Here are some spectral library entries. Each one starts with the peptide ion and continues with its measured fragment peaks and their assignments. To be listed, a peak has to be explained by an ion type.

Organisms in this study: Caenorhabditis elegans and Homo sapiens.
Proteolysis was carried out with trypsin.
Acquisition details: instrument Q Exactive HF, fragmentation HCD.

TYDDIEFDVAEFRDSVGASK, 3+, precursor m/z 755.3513
[173.093, 7] y(4)-NH3²⁺
[201.089, 7] internal AE
[201.123, 17] internal DI-CO
[229.118, 12] internal DI
[234.145, 13] y(2)
[237.123, 100] a(2)
[265.119, 16] b(2)
[344.147, 9] internal DDI
[362.206, 9] y(4)
[380.146, 6] b(3)
[394.125, 7] internal YDD
[473.189, 7] internal DDIE
[495.171, 8] b(4)
[633.328, 11] y(12)²⁺
[764.376, 14] y(14)²⁺
[828.899, 16] y(15)²⁺
[885.442, 6] y(16)²⁺
[942.949, 6] y(17)²⁺
[966.507, 9] y(9)
[1000.464, 10] y(18)²⁺
[1095.546, 6] y(10)
[1166.581, 17] y(11)
[1265.645, 8] y(12)
[1380.676, 10] y(13)
[1527.740, 7] y(14)
Confidence: 99%

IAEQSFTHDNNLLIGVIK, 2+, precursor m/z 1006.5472
[147.113, 67] y(1)
[157.133, 16] a(2)
[185.128, 30] b(2)
[201.087, 15] internal AE
[240.098, 19] internal EQ-H2O
[242.186, 14] y(2)-H2O
[258.108, 19] internal EQ
[260.197, 82] y(2)
[270.181, 21] internal IGV
[314.169, 23] b(3)
[329.146, 19] internal AEQ
[359.266, 15] y(3)
[416.287, 100] y(4)
[529.371, 36] y(5)
[620.769, 18] b(11)-NH3²⁺
[629.277, 74] b(11)²⁺
[677.309, 19] b(12)-NH3²⁺
[685.820, 58] b(12)²⁺
[785.920, 10] y(14)²⁺
[1029.458, 13] b(9)
[1098.648, 20] y(10)
[1235.712, 28] y(11)
[1257.549, 31] b(11)
[1336.749, 22] y(12)
[1370.626, 36] b(12)
[1466.683, 14] b(13)-NH3
[1570.840, 16] y(14)
[1653.806, 16] b(15)
Confidence: 99%